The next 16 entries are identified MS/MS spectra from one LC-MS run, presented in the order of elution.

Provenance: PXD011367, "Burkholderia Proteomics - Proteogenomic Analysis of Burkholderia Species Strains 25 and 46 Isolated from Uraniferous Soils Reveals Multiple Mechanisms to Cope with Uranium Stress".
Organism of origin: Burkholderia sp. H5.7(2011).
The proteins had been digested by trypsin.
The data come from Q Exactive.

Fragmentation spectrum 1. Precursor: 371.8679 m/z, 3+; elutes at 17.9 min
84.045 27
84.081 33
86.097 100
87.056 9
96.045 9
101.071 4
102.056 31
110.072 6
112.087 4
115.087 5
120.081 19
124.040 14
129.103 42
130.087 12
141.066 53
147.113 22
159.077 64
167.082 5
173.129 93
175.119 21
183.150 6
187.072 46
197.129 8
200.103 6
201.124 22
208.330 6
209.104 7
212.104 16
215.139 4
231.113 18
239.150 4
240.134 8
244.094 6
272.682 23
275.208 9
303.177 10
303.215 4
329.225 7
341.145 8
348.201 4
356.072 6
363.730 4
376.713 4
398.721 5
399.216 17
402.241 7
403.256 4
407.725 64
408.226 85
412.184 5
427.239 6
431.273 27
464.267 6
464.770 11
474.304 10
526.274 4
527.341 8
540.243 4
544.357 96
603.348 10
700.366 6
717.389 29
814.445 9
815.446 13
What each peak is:
m/z 147.11: y1+ +K
m/z 275.21: y2+ +K
m/z 474.30: y4+ +AQ
m/z 603.35: y5+ +E
m/z 717.39: y6+ +N
m/z 814.45: y7+ +P
m/z 407.73: y7++
m/z 464.27: y8++ +L
m/z 187.07: b2+ +GE
m/z 129.10: y1-H2O+
m/z 130.09: y1-NH3+
m/z 700.37: y6-NH3+
m/z 398.72: y7-H2O++
m/z 399.22: y7-NH3++
m/z 159.08: a2+
m/z 341.15: internal-PNE
m/z 412.18: internal-PNEA
m/z 540.24: internal-PNEAQ
m/z 84.05: immonium E-H2O
m/z 84.08: immonium K-NH3
m/z 86.10: immonium L/I
m/z 87.06: immonium N
m/z 101.07: immonium Q
m/z 102.06: immonium E
Proposed peptide: GELPNEAQKK, 0.99
Mods: none; Precursor mass error: -0.6 ppm; Source protein: Citrate synthase (gltA, A0A118W0M6)

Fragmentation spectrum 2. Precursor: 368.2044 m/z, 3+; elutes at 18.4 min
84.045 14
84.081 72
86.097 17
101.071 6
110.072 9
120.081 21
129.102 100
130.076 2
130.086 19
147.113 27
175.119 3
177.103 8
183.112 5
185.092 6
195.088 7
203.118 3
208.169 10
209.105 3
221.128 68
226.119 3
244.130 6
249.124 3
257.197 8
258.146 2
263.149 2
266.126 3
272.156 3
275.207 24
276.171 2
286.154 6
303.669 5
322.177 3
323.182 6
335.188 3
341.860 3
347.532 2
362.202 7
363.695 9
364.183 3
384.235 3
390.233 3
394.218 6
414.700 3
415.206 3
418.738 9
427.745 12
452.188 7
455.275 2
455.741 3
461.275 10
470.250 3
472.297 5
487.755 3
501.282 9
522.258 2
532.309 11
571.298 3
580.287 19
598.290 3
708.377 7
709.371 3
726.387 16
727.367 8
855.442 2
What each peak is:
m/z 147.11: y1+ +K
m/z 275.21: y2+ +K
m/z 390.23: y3+ +D
m/z 461.28: y4+ +A
m/z 532.31: y5+ +A
m/z 335.19: y6++ +H
m/z 726.39: y7+ +G
m/z 363.70: y7++
m/z 427.75: y8++ +K
m/z 501.28: y9++ +F
m/z 249.12: b2+ +TF
m/z 571.30: b5+ +KGH
m/z 286.15: b5++
m/z 414.70: b8++ +AAD
m/z 129.10: y1-H2O+
m/z 130.09: y1-NH3+
m/z 257.20: y2-H2O+
m/z 258.15: y5-NH3++
m/z 708.38: y7-H2O+
m/z 709.37: y7-NH3+
m/z 418.74: y8-H2O++
m/z 221.13: a2+
m/z 362.20: precursor-H2O+++
m/z 195.09: internal-GH
m/z 209.11: internal-HA
m/z 244.13: internal-DK
m/z 266.13: internal-GHA
m/z 276.17: internal-FK
m/z 323.18: internal-KGH
m/z 394.22: internal-KGHA
m/z 470.25: internal-FKGH
m/z 84.08: immonium K-NH3
m/z 110.07: immonium H
m/z 120.08: immonium F
Proposed peptide: TFKGHAADKK, 0.99
Mods: none; Precursor mass error: -1.6 ppm; Source protein: Small ribosomal subunit protein uS19 (rpsS, A0A081V0Y2)

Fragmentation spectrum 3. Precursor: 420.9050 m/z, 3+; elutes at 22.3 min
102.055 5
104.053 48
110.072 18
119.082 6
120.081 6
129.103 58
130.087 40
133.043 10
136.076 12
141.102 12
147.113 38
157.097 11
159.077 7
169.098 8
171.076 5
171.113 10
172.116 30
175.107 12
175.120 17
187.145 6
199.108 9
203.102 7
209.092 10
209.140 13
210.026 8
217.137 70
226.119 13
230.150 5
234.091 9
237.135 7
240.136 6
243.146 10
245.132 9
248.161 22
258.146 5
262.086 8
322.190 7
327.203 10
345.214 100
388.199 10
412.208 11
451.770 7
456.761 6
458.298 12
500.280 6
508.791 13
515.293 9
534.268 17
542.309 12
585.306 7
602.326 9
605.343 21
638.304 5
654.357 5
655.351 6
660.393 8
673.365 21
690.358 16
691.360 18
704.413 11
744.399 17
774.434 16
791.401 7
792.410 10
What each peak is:
m/z 147.11: y1+ +K
m/z 248.16: y2+ +T
m/z 345.21: y3+ +P
m/z 458.30: y4+ +I
m/z 660.39: y6+ +TT
m/z 774.43: y7+ +N
m/z 451.77: y8++ +K
m/z 508.79: y9++ +N
m/z 245.13: b2+ +MI
m/z 129.10: y1-H2O+
m/z 130.09: y1-NH3+
m/z 230.15: y2-H2O+
m/z 327.20: y3-H2O+
m/z 322.19: y6-NH3++
m/z 500.28: y9-NH3++
m/z 217.14: a2+
m/z 171.11: internal-PT-CO
m/z 175.11: internal-TT-CO
m/z 199.11: internal-PT
m/z 203.10: internal-TT
m/z 243.15: internal-NK
m/z 104.05: immonium M
Proposed peptide: MINKNTTIPTK, 0.99
Mods: none; Precursor mass error: +1.9 ppm

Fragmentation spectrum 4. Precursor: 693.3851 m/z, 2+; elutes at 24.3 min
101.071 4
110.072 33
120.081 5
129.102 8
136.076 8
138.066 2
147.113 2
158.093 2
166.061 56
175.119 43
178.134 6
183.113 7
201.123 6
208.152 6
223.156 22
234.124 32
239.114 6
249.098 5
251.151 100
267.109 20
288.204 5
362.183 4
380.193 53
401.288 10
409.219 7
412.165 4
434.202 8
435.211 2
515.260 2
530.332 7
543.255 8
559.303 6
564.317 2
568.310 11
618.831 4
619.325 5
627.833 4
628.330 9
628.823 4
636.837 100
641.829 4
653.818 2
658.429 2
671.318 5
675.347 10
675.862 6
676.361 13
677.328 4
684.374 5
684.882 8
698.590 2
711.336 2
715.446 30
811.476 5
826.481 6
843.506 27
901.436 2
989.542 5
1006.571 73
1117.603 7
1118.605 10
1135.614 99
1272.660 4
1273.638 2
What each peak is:
m/z 175.12: y1+ +R
m/z 288.20: y2+ +L
m/z 401.29: y3+ +I
m/z 530.33: y4+ +E
m/z 658.43: y5+ +K
m/z 715.45: y6+ +G
m/z 843.51: y7+ +Q
m/z 1006.57: y8+ +Y
m/z 1135.61: y9+ +E
m/z 568.31: y9++
m/z 1272.66: y10+ +H
m/z 636.84: y10++
m/z 251.15: b2+ +IH
m/z 380.19: b3+ +E
m/z 543.26: b4+ +Y
m/z 671.32: b5+ +Q
m/z 158.09: y1-NH3+
m/z 826.48: y7-NH3+
m/z 989.54: y8-NH3+
m/z 1117.60: y9-H2O+
m/z 559.30: y9-H2O++
m/z 627.83: y10-H2O++
m/z 628.33: y10-NH3++
m/z 362.18: b3-H2O+
m/z 223.16: a2+
m/z 515.26: a4+
m/z 684.37: precursor-H2O++
m/z 239.11: internal-HE-CO
m/z 249.10: internal-HE-H2O
m/z 267.11: internal-HE
m/z 101.07: immonium Q
m/z 110.07: immonium H
m/z 136.08: immonium Y
m/z 1118.61: y9-H2O+ 13C
Proposed peptide: IHEYQGKEILR, 0.99
Mods: none; Precursor mass error: +6.7 ppm

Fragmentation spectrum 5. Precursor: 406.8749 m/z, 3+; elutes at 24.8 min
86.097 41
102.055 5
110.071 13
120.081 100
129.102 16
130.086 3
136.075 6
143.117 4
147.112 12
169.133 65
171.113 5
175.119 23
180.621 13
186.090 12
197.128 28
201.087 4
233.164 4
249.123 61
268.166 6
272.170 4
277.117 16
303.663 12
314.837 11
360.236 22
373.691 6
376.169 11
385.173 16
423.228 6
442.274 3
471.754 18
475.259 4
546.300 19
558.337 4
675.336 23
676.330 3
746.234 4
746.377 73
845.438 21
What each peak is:
m/z 175.12: y1+ +R
m/z 360.24: y3+ +GK
m/z 180.62: y3++
m/z 475.26: y4+ +D
m/z 546.30: y5+ +A
m/z 675.34: y6+ +E
m/z 746.38: y7+ +A
m/z 373.69: y7++
m/z 845.44: y8+ +V
m/z 423.23: y8++
m/z 471.75: y9++ +P
m/z 314.84: y9+++
m/z 277.12: b2+ +FE
m/z 249.12: a2+
m/z 143.12: internal-VA-CO
m/z 169.13: internal-PV-CO
m/z 171.11: internal-VA
m/z 197.13: internal-PV
m/z 201.09: internal-AE
m/z 268.17: internal-PVA
m/z 102.06: immonium E
m/z 120.08: immonium F
Proposed peptide: FEPVAEADGKR, 0.99
Mods: none; Precursor mass error: -1.0 ppm

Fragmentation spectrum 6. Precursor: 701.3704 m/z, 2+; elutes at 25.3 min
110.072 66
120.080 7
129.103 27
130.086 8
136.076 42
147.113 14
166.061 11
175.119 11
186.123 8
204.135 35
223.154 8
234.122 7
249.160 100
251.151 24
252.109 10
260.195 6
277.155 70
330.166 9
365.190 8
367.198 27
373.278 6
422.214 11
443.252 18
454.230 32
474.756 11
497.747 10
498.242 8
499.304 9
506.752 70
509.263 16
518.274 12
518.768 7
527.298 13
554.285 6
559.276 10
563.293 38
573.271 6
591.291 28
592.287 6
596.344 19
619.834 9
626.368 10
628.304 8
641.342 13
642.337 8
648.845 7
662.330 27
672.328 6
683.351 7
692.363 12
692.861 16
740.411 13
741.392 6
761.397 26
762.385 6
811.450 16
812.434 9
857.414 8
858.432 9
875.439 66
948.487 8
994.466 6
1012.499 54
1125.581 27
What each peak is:
m/z 147.11: y1+ +K
m/z 204.14: y2+ +G
m/z 367.20: y3+ +Y
m/z 454.23: y4+ +S
m/z 591.29: y5+ +H
m/z 662.33: y6+ +A
m/z 761.40: y7+ +V
m/z 875.44: y8+ +N
m/z 1012.50: y9+ +H
m/z 506.75: y9++
m/z 1125.58: y10+ +I
m/z 563.29: y10++
m/z 619.83: y11++ +I
m/z 277.16: b2+ +YI
m/z 527.30: b4+ +IH
m/z 641.34: b5+ +N
m/z 740.41: b6+ +V
m/z 811.45: b7+ +A
m/z 474.76: b8++ +H
m/z 518.27: b9++ +S
m/z 129.10: y1-H2O+
m/z 130.09: y1-NH3+
m/z 186.12: y2-H2O+
m/z 497.75: y9-H2O++
m/z 498.24: y9-NH3++
m/z 554.29: y10-H2O++
m/z 509.26: b9-H2O++
m/z 249.16: a2+
m/z 499.30: a4+
m/z 692.36: precursor-H2O++
m/z 692.86: precursor-NH3++
m/z 223.15: internal-IH-CO
m/z 251.15: internal-IH
m/z 252.11: internal-HN
m/z 422.21: internal-HNVA
m/z 110.07: immonium H
m/z 136.08: immonium Y
Proposed peptide: YIIHNVAHSYGK, 0.99
Mods: none; Precursor mass error: +4.4 ppm

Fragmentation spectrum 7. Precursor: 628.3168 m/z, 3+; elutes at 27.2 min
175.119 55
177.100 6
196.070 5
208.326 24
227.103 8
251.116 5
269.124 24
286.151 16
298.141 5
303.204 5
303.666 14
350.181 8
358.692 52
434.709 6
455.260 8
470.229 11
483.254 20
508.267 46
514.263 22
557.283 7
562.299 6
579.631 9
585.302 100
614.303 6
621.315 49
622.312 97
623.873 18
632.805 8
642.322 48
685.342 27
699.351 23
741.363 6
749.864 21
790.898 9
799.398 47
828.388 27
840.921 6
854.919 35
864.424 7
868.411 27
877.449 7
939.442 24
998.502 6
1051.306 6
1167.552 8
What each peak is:
m/z 175.12: y1+ +R
m/z 358.69: y7++
m/z 508.27: y10++ +AVE
m/z 621.32: y12++ +PE
m/z 685.34: y13++ +Q
m/z 749.86: y14++ +E
m/z 799.40: y15++ +V
m/z 877.45: y16++ +R
m/z 585.30: y16+++
m/z 286.15: b2+ +ER
m/z 514.26: b4+ +VE
m/z 642.32: b5+ +Q
m/z 868.41: b7+ +PE
m/z 434.71: b7++
m/z 939.44: b8+ +A
m/z 470.23: b8++
m/z 1167.55: b10+ +VE
m/z 854.92: b16++
m/z 557.28: y5-NH3+
m/z 699.35: y7-NH3+
m/z 350.18: y7-NH3++
m/z 828.39: y8-NH3+
m/z 998.50: y10-NH3+
m/z 269.12: b2-NH3+
m/z 622.31: precursor-H2O+++
m/z 227.10: internal-PE
m/z 298.14: internal-PEA
Proposed peptide: ERVEQPEAVEAAGRGER, 0.99
Mods: none; Precursor mass error: -0.4 ppm; Source protein: Ribonuclease E (rne, A0A1R1J4G4)

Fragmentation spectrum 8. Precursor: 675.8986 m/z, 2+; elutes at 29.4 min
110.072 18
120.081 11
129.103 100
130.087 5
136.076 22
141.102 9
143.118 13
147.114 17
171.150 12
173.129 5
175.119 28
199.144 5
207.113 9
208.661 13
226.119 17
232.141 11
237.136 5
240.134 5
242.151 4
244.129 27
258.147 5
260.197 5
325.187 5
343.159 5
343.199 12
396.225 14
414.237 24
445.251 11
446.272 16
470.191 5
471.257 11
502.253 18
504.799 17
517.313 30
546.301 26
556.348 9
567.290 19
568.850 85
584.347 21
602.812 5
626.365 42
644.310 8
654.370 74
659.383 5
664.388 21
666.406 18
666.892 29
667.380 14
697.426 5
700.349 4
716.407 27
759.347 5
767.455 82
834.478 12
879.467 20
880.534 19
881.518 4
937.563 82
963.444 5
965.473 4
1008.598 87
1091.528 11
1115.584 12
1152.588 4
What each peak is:
m/z 175.12: y1+ +R
m/z 232.14: y2+ +G
m/z 446.27: y4+ +TI
m/z 517.31: y5+ +A
m/z 654.37: y6+ +H
m/z 767.46: y7+ +I
m/z 880.53: y8+ +I
m/z 937.56: y9+ +G
m/z 1008.60: y10+ +A
m/z 504.80: y10++
m/z 568.85: y11++ +K
m/z 626.37: y12++ +D
m/z 343.20: b3+ +VDK
m/z 414.24: b4+ +A
m/z 471.26: b5+ +G
m/z 584.35: b6+ +I
m/z 697.43: b7+ +I
m/z 834.48: b8+ +H
m/z 325.19: b3-H2O+
m/z 396.23: b4-H2O+
m/z 556.35: a6+
m/z 666.89: precursor-H2O++
m/z 667.38: precursor-NH3++
m/z 242.15: internal-AGI
m/z 244.13: internal-DK
m/z 110.07: immonium H
Proposed peptide: VDKAGIIHATIGR, 0.99
Mods: none; Precursor mass error: +3.5 ppm

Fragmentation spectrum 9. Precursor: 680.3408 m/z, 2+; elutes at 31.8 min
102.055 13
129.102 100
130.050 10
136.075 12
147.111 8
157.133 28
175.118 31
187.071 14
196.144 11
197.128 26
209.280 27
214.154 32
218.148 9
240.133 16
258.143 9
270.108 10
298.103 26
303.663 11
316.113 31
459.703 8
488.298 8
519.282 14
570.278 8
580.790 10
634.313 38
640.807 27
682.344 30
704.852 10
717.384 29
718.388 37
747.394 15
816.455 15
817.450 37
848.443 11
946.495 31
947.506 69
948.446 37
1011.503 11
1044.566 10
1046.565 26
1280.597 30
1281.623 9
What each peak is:
m/z 175.12: y1+ +R
m/z 717.38: y6+
m/z 816.46: y7+ +V
m/z 1044.57: y9+ +ID
m/z 187.07: b2+ +EG
m/z 316.11: b3+ +E
m/z 298.10: b3-H2O+
m/z 102.06: a1+
Proposed peptide: EGEIDVTEQAIR, 0.90
Mods: none; Precursor mass error: -0.5 ppm; Source protein: Lon protease (lon, A0A0J5WGT3)

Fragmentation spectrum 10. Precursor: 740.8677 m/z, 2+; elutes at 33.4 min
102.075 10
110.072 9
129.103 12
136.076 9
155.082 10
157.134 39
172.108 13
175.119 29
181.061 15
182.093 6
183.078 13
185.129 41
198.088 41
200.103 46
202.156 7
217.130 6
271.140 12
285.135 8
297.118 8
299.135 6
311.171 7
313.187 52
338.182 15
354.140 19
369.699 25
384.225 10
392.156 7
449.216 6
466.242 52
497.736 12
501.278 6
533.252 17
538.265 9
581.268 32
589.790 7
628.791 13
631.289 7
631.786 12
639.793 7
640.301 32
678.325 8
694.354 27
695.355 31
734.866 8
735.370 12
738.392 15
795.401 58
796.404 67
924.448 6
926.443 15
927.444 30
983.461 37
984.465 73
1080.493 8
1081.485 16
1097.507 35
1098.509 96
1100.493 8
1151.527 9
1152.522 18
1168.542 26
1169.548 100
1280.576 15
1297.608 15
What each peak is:
m/z 175.12: y1+ +R
m/z 338.18: y2+ +Y
m/z 466.24: y3+ +Q
m/z 581.27: y4+ +D
m/z 694.35: y5+ +L
m/z 795.40: y6+ +T
m/z 926.44: y7+ +M
m/z 983.46: y8+ +G
m/z 1097.51: y9+ +N
m/z 1168.54: y10+ +A
m/z 185.13: b2+ +LA
m/z 313.19: b3+ +Q
m/z 384.23: b4+ +A
m/z 449.22: y3-NH3+
m/z 1151.53: y10-NH3+
m/z 639.79: y11-H2O++
m/z 538.27: b6-NH3+
m/z 157.13: a2+
m/z 271.14: internal-AQA
m/z 136.08: immonium Y
Proposed peptide: LAQANGMTLDQYR, 0.99
Mods: none; Precursor mass error: +4.6 ppm

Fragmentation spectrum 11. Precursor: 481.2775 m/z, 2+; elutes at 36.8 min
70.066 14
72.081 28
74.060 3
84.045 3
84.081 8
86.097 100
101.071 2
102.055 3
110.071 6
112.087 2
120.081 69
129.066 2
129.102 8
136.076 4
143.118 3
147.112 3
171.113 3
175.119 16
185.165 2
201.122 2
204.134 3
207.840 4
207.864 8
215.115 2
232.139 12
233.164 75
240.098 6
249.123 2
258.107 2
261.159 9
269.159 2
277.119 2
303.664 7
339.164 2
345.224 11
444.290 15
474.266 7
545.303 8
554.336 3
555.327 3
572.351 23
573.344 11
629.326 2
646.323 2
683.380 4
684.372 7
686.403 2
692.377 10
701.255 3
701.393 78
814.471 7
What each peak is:
m/z 175.12: y1+ +R
m/z 232.14: y2+ +G
m/z 345.22: y3+ +L
m/z 444.29: y4+ +V
m/z 572.35: y5+ +Q
m/z 701.39: y6+ +E
m/z 814.47: y7+ +I
m/z 261.16: b2+ +FI
m/z 215.12: y2-NH3+
m/z 555.33: y5-NH3+
m/z 683.38: y6-H2O+
m/z 684.37: y6-NH3+
m/z 233.16: a2+
m/z 143.12: internal-LG-CO
m/z 171.11: internal-LG
m/z 240.10: internal-EQ-H2O
m/z 258.11: internal-EQ
m/z 72.08: immonium V
m/z 84.05: immonium E-H2O
m/z 86.10: immonium L/I
m/z 101.07: immonium Q
m/z 102.06: immonium E
m/z 112.09: immonium R-NH3
m/z 120.08: immonium F
Proposed peptide: FIEQVLGR, 0.99
Mods: none; Precursor mass error: +1.2 ppm

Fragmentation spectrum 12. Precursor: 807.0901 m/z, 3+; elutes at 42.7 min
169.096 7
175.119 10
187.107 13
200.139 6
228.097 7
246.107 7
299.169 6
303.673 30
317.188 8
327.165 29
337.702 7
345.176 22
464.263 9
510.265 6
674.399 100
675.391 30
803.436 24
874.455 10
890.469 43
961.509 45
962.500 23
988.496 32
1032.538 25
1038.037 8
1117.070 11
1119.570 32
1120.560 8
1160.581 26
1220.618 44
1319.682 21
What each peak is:
m/z 175.12: y1+ +R
m/z 317.19: y3+ +AA
m/z 464.26: y4+ +F
m/z 674.40: y6+ +PL
m/z 337.70: y6++
m/z 803.44: y7+ +E
m/z 890.47: y8+ +S
m/z 961.51: y9+ +A
m/z 1032.54: y10+ +A
m/z 1119.57: y11+ +S
m/z 1220.62: y12+ +T
m/z 1319.68: y13+ +V
m/z 874.46: y17++
m/z 988.50: y19++ +DL
m/z 1038.04: y20++ +V
m/z 1117.07: y22++ +GT
m/z 1160.58: y23++ +S
m/z 187.11: b2+ +VS
m/z 345.18: b4+ +GT
m/z 169.10: b2-H2O+
m/z 327.17: b4-H2O+
m/z 200.14: internal-AK
m/z 228.10: internal-SGT-H2O
m/z 246.11: internal-SGT
Proposed peptide: VSGTVDLNDAKVTSAASEPLFAAR, 0.99
Mods: none; Precursor mass error: +3.9 ppm

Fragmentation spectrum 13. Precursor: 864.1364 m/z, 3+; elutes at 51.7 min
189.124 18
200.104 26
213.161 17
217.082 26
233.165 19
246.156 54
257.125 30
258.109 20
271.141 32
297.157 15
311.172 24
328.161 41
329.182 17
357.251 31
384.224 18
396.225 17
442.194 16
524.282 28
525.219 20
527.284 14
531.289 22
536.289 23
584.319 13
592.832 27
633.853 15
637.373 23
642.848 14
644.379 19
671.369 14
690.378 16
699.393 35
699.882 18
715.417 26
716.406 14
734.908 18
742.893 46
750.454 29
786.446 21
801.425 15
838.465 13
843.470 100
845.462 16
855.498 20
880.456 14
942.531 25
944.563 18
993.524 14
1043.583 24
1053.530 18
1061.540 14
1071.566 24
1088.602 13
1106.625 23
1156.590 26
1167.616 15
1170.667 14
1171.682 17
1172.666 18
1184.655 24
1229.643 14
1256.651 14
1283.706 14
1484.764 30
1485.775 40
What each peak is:
m/z 246.16: y2+ +AR
m/z 531.29: y5+ +VAD
m/z 644.38: y6+ +L
m/z 715.42: y7+ +A
m/z 786.45: y8+ +A
m/z 843.47: y9+ +G
m/z 942.53: y10+ +V
m/z 1043.58: y11+ +T
m/z 1229.64: y13+ +GE
m/z 1484.76: y16+ +PGT
m/z 742.89: y16++
m/z 258.11: b3+ +EAG
m/z 880.46: b10+
m/z 993.52: b11+ +L
m/z 1106.63: b12+ +L
m/z 1088.60: b12-H2O+
m/z 200.10: internal-AGA
m/z 297.16: internal-PAGA
m/z 329.18: internal-TVGA
m/z 396.23: internal-PAGAV
m/z 442.19: internal-PGTGE
m/z 524.28: internal-PAGAVQ
m/z 1485.78: y16+ 13C
Proposed peptide: EAGVPAGAVQLLPGTGETVGAALVADAR, 0.90
Mods: none; Precursor mass error: +4.3 ppm

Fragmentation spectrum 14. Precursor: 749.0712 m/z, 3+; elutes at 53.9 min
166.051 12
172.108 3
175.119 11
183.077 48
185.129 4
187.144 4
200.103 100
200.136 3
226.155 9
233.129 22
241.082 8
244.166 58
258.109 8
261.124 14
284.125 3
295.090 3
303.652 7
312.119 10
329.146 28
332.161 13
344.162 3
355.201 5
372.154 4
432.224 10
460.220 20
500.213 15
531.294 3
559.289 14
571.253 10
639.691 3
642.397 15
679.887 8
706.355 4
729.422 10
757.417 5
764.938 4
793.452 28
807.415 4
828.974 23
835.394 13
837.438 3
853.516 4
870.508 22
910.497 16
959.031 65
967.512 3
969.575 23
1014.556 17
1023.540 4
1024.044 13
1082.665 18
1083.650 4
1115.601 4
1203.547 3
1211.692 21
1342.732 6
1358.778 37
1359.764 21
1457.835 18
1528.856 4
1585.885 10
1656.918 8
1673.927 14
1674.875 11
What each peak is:
m/z 244.17: y2+ +PK
m/z 1528.86: y13+
m/z 764.94: y13++
m/z 1585.89: y14+ +G
m/z 793.45: y14++
m/z 1656.92: y15+ +A
m/z 828.97: y15++
m/z 910.50: y16++ +Y
m/z 959.03: y17++ +P
m/z 639.69: y17+++
m/z 1023.54: y18++ +E
m/z 200.10: b2+ +AQ
m/z 329.15: b3+ +E
m/z 226.16: y2-H2O+
m/z 355.20: y3-H2O+
m/z 1014.56: y18-H2O++
m/z 183.08: b2-NH3+
m/z 312.12: b3-NH3+
m/z 571.25: b5-H2O+
m/z 172.11: a2+
m/z 233.13: internal-PY-CO
m/z 258.11: internal-QE
m/z 261.12: internal-PY
m/z 332.16: internal-PYA
Proposed peptide: AQEPYAGVVFEIVVDRVEPK, 0.90
Mods: none; Precursor mass error: +5.7 ppm; Source protein: Vanillate O-demethylase oxidoreductase VanB (WM16_04045, A0A107JG77)

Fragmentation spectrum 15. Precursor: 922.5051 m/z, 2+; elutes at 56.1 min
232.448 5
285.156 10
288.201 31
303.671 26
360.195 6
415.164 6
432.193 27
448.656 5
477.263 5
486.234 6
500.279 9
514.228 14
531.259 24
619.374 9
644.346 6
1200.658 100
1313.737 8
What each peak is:
m/z 288.20: y2+ +LR
m/z 500.28: y4+ +PD
m/z 1200.66: y10+
m/z 1313.74: y11+ +I
m/z 285.16: b3+ +NGL
m/z 432.19: b4+ +M(+15.99)
m/z 531.26: b5+ +V
m/z 644.35: b6+ +I
m/z 415.16: b4-NH3+
m/z 514.23: b5-NH3+
m/z 360.20: internal-LM(+15.99)V
Proposed peptide: NGLM(+15.99)VIPLFETIPDLR, 0.90
Mods: oxidation on M4; Precursor mass error: +2.3 ppm; Source protein: Phosphoenolpyruvate carboxylase (ppc, A0A1R1JF68)

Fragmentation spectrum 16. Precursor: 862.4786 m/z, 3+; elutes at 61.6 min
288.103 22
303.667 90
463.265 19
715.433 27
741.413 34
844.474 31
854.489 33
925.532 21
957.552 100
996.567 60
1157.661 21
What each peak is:
m/z 715.43: y6+
m/z 844.47: y7+ +E
m/z 957.55: y8+ +L
m/z 1157.66: y10+ +TV
m/z 741.41: b7+
m/z 854.49: b8+ +L
m/z 925.53: b9+ +A
m/z 463.27: b9++
m/z 996.57: b10+ +A
Proposed peptide: AIAKEDILAAVEGM(+15.99)TVLELNELVK, 0.90
Mods: oxidation on M14; Precursor mass error: +4.1 ppm